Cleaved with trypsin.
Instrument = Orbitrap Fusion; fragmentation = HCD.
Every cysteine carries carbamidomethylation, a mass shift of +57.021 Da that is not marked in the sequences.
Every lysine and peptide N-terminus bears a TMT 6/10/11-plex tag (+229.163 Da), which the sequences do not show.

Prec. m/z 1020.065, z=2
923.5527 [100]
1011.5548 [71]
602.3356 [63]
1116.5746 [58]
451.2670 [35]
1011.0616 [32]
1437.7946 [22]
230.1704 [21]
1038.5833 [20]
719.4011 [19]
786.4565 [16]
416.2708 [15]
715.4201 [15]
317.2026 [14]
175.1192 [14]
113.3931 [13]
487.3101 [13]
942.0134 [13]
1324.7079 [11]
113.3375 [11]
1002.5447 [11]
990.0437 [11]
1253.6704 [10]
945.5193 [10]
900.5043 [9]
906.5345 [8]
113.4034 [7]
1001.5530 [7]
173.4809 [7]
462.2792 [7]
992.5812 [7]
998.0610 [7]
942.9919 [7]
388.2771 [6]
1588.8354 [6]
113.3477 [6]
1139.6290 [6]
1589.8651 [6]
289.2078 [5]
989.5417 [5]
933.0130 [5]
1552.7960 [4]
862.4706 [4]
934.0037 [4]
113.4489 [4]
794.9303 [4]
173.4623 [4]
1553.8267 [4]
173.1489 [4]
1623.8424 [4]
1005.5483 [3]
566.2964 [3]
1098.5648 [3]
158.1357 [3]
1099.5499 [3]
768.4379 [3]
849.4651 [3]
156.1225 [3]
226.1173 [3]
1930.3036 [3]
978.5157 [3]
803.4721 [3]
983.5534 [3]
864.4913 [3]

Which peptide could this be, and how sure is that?
SVADLANTN(+0.98)KDYLR
Certainty: 0.99

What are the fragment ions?
175.1192 = y1 | 230.1704 = tag ion | 289.2078 = a1 | 317.2026 = b1 | 388.2771 = a2 | 416.2708 = b2 | 451.2670 = y3 | 487.3101 = b3 | 566.2964 = y4 | 602.3356 = b4 | 715.4201 = b5 | 719.4011 = y10++ | 768.4379 = b6-H2O | 786.4565 = b6 | 794.9303 = b11++ | 900.5043 = b7 | 906.5345 = y5-NH3 | 923.5527 = y5 | 933.0130 = b13++ | 1001.5530 = b8 | 1011.0616 = prec-H2O++ | 1011.5548 = prec-NH3++ | 1038.5833 = y6 | 1098.5648 = b9-H2O | 1099.5499 = b9-NH3 | 1116.5746 = b9 | 1139.6290 = y7 | 1253.6704 = y8 | 1324.7079 = y9 | 1437.7946 = y10 | 1623.8424 = y12

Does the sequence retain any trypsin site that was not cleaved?
Missed cleavage count: 1; located after K10.

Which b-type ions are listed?
b1, b2, b3, b4, b5, b6, b7, b8, b9, b11 and b13.

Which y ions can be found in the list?
y1, y3, y4, y5, y6, y7, y8, y9, y10 and y12.

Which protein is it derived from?
Uncharacterized protein (CHLRE_18g750047v5, A0A2K3CNK7), residues 4230 to 4243 (shared; other genes: 3).